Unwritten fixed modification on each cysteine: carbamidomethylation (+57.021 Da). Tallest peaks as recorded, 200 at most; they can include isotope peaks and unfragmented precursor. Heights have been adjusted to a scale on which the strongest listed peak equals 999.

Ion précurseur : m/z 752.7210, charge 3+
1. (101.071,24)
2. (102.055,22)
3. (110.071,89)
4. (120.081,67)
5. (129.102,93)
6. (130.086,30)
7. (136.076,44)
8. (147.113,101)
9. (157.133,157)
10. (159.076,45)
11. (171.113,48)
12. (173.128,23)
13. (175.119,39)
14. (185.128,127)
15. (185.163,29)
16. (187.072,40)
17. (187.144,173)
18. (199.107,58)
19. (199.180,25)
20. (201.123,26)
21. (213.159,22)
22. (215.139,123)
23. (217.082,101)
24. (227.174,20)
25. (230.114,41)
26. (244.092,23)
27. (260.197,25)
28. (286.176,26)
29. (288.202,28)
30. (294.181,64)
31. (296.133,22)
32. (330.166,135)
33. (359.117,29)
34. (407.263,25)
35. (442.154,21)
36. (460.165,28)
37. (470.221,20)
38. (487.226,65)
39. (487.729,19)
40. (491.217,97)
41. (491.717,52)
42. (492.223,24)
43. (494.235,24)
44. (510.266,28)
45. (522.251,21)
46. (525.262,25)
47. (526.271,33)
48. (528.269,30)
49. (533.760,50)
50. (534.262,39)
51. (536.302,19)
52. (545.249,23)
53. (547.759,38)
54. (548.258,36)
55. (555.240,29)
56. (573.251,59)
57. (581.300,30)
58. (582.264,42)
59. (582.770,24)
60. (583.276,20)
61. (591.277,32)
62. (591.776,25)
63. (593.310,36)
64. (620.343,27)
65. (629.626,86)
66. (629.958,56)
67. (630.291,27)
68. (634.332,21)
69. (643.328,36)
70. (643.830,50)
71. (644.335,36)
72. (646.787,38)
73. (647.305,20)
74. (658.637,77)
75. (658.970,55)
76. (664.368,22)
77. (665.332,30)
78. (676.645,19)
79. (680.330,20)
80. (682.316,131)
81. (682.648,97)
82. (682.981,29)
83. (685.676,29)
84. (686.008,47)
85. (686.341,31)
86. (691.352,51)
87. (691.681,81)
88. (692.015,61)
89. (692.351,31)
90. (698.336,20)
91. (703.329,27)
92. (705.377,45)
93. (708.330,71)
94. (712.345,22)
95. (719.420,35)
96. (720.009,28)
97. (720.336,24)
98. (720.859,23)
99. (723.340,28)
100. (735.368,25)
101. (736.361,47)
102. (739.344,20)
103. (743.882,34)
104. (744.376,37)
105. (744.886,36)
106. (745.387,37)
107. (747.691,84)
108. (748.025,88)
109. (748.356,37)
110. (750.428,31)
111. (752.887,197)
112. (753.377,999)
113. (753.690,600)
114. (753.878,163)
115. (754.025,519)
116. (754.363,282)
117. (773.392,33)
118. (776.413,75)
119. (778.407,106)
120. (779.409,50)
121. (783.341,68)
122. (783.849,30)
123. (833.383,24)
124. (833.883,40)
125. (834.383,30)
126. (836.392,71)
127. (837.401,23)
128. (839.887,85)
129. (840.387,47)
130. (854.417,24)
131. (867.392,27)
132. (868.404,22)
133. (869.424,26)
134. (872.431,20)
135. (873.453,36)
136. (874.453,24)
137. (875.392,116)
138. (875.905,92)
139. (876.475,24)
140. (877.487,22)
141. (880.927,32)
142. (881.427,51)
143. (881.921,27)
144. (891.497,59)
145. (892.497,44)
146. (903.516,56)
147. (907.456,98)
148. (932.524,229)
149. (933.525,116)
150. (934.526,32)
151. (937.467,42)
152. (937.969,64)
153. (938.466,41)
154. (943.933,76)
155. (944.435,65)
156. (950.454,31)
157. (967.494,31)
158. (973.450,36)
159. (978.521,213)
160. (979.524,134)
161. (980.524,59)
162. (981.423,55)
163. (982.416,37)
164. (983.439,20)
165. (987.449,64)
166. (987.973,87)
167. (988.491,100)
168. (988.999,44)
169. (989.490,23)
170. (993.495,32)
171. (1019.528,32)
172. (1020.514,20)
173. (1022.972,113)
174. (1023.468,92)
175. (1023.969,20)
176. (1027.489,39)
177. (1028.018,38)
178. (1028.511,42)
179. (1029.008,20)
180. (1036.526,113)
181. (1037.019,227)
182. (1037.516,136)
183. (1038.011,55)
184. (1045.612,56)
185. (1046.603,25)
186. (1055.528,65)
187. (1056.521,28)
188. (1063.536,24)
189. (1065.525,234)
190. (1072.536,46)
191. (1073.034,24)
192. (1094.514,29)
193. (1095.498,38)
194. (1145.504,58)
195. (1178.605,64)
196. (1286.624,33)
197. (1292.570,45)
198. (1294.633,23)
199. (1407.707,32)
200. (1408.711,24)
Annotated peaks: 1037.019 y18++ 13C; 978.521 y8; 157.133 a2; 1037.516 y18++ 13C2; 330.166 internal LSE; 979.524 y8 13C; 185.128 b2; 1036.526 y18++; 778.407 y6; 147.113 y1; 129.102 y1-H2O; 110.071 immonium H; 691.681 y18+++ 13C; 120.081 immonium F; 1055.528 b19++; 937.969 y16++ 13C; 294.181 y2; 692.015 y18+++ 13C2; 891.497 y7; 980.524 y8 13C2; 1038.011 y18++ 13C3; 881.427 y15++ 13C; 691.352 y18+++; 779.409 y6 13C; 892.497 y7 13C; 1028.511 y18-NH3++ 13C; 937.467 y16++; 938.466 y16++ 13C2; 1028.018 y18-NH3++; 880.927 y15++; 1407.707 y12; 692.351 y18+++ 13C3; 130.086 y1-NH3; 528.269 internal PTLSE; 881.921 y15++ 13C2; 407.263 y3; 1063.536 y19-NH3++; 1408.711 y12 13C; 101.071 immonium Q; 102.055 immonium E; 664.368 y5; 1029.008 y18-NH3++ 13C2; 536.302 y4
Suggested sequence: IAPTLSEHSDNISLNQELFK 99%
Monoisotopic mass: 2255.1434 Da | Precursor error: -1.0 ppm | Explained intensity: 23% | Measured neutral mass: 2255.141 Da
Probably co-isolated: TLASHALCIFGDHQDVMSTR/3 at m/z 753.69, with 175.119 y1; 215.139 b2; 286.176 b3; 494.235 y4; 510.266 b5; 581.300 b6; 593.310 y5; 708.330 y6; 836.392 y7; 854.417 b8; 973.450 y8; 1145.504 y10; 1286.624 b12; 1292.570 y11

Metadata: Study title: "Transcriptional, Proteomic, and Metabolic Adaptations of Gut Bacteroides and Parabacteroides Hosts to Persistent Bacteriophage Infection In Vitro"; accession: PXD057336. Enzyme used for proteolysis: trypsin. Fragmentation by HCD; spectra measured on Orbitrap Exploris 480.